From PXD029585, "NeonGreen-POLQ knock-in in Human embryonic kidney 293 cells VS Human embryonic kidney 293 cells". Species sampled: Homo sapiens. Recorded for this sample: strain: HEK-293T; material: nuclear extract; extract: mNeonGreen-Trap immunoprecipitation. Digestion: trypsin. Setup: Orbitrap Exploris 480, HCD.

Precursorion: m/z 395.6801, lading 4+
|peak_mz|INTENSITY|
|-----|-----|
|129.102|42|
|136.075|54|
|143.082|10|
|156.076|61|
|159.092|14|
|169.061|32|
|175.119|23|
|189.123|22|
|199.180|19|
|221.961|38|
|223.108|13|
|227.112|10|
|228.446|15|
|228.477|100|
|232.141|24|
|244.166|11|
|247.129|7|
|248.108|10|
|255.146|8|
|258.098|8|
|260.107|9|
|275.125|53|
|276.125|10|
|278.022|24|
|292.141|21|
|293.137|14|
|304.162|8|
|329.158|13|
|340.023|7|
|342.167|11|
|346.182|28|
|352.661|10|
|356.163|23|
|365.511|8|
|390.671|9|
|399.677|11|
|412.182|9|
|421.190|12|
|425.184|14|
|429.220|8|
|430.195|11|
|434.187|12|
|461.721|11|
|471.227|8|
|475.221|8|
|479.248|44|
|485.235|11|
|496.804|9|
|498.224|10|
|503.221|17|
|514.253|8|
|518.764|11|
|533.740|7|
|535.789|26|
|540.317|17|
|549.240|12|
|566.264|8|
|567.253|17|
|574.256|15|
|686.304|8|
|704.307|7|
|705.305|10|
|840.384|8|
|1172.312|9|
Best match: GRSSDAHSSWYNGR (99%)
Modifications: none; Formula: C65H94N24O23; Precursor error: -0.7 ppm; Share of listed intensity explained: 22%; From protein: RNA-binding motif protein, X-linked 2 (RBMX2, Q9Y388); Residues: 270-283; Organism: Homo sapiens; Neutral mass: 1578.691 Da
Marked peaks:
imm(Y) 136.075
imm(W) 159.092
y1 175.119
y2 232.141
y3-NH3 329.158
y3 346.182
b7++ 356.163
b8-H2O++ 390.671
b8++ 399.677
b11+++ 412.182
b9-H2O++ 434.187
b5 503.221
b6 574.256